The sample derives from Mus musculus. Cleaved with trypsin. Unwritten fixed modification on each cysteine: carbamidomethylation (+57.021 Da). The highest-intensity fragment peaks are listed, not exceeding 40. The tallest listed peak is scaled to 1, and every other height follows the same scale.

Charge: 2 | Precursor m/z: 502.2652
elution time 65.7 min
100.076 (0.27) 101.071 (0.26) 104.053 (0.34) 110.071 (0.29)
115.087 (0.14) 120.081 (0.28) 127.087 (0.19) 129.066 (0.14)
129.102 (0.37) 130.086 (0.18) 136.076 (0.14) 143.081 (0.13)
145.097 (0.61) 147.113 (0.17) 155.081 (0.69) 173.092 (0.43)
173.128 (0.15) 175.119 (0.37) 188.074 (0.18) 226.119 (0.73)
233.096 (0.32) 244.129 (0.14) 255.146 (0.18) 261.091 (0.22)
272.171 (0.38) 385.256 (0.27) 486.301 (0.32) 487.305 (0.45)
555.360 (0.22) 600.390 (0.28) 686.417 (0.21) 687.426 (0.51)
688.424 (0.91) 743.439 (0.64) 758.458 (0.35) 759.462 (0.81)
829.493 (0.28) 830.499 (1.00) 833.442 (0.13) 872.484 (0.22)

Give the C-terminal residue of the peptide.
R, that is, arginine.

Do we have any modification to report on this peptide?
No, none.

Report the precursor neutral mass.
Applying (m/z − 1.00728) × 2 yields 1002.516 Da.

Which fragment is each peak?
175.119 [y1]; 385.256 [y3]; 555.360 [y5]; 743.439 [y7]; 872.484 [y8]; 261.091 [b2]; 233.096 [a2]; 104.053 [imm(M)]

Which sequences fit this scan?
* MESTGLPLR - 95%

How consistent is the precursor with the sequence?
We calculate m/z 502.2657, so the error is -1.0 ppm.

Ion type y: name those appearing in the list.
y1, y3, y5, y7 and y8.

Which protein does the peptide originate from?
Guanylyl cyclase C (Gucy2c, Q3UWA6), residues 952 to 960.

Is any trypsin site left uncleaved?
None were missed.